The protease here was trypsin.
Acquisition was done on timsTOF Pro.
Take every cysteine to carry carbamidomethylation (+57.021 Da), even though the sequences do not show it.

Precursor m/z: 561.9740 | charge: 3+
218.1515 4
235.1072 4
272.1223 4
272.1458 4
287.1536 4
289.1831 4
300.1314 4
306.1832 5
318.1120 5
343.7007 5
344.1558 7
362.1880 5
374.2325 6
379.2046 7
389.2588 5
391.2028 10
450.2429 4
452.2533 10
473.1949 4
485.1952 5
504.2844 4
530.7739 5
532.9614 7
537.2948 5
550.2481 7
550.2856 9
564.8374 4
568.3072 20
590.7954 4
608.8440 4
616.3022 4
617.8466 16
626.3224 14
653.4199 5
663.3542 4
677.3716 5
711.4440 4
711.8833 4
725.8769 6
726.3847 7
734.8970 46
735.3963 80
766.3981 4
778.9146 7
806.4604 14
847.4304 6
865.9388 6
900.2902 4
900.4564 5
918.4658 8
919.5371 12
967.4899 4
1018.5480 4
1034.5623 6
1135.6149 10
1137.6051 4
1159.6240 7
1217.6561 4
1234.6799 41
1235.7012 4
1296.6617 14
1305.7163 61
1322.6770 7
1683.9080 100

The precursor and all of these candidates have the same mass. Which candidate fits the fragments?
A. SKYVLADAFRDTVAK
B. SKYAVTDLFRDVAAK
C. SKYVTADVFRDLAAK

B, i.e. SKYAVTDLFRDVAAK. Count the b and y ions that match: 4 for A, 14 for B and 7 for C.

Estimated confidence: firm
Peaks accounted for: 218.1515 y2+, 289.1831 y3+, 379.2046 b3+, 450.2429 b4+, 532.9614 y14+++, 568.3072 y10++, 608.8440 y11-H2O++, 617.8466 y11++, 725.8769 y13-H2O++, 726.3847 y13-NH3++, 734.8970 y13++, 735.3963 y13++ isotope, 806.4604 y7+, 919.5371 y8+, 1034.5623 y9+, 1135.6149 y10+, 1217.6561 y11-NH3+, 1234.6799 y11+, 1296.6617 b11+, 1305.7163 y12+, 1683.9080 precursor+